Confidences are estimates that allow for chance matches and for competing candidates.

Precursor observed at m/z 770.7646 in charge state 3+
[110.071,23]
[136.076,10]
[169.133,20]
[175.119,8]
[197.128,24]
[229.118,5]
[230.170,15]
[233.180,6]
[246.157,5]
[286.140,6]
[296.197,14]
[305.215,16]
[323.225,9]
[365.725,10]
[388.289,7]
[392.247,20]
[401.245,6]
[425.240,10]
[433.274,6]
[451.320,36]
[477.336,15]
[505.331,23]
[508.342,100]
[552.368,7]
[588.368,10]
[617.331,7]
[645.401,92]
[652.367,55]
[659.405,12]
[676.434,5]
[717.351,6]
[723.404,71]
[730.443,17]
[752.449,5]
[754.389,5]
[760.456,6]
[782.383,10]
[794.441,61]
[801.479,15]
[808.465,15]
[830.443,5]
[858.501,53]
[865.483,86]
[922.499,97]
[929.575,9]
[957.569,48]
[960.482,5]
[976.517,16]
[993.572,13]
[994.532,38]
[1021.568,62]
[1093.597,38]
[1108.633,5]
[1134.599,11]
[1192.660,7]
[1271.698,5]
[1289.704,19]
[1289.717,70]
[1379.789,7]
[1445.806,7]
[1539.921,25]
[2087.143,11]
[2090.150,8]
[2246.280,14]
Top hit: [+304.2071]-SIM[+15.9949]AAAGVPVVEGYHGK[+304.2071]
Certainty: high
Modified residues: a TMTpro tag on the N-terminus, oxidation on M3 and a TMTpro tag on K17
Molecular formula: C91[13C]14H170N22[15N]4O29S
Precursor mass error: +0.9 ppm
Explained intensity: 83%
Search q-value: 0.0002
Precursor neutral mass: 2309.272 Da
Residues whose order the peaks leave open: none
Peak identities:
- y2, 508.342
- b7, 922.499
- y3, 645.401
- b6, 865.483
- b4, 723.404
- y9, 1289.717
- b8, 1021.568
- b5, 794.441
- b3, 652.367
- b7-CH4SO, 858.501
- b8-CH4SO, 957.569
- y6, 994.532
- y7, 1093.597
- y1, 451.320
- VP internal, 197.128
- imm. H, 110.071
- b2, 505.331
- VP-CO internal, 169.133
- b1, 392.247
- b5-CH4SO, 730.443
- whole tag, 305.215
- y6-H2O, 976.517
- b6-CH4SO, 801.479
- a2, 477.336
- y4, 808.465
- VPV internal, 296.197
- a8, 993.572
- b4-CH4SO, 659.405
- imm. Y, 136.076
- PVVE internal, 425.240
- b3-CH4SO, 588.368
- b12, 1445.806
- y8, 1192.660
- VEG internal, 286.140
- y9-H2O, 1271.698
- VE internal, 229.118

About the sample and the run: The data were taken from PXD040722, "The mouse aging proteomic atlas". Sample species: Mus musculus. Conditions of this sample: strain: C57BL/6J; genotype: wild type; mixed in run: ages 6, 15, 24 and 30 months. The peptides result from digestion with trypsin. The experiment used Orbitrap Fusion Lumos as its mass spectrometer.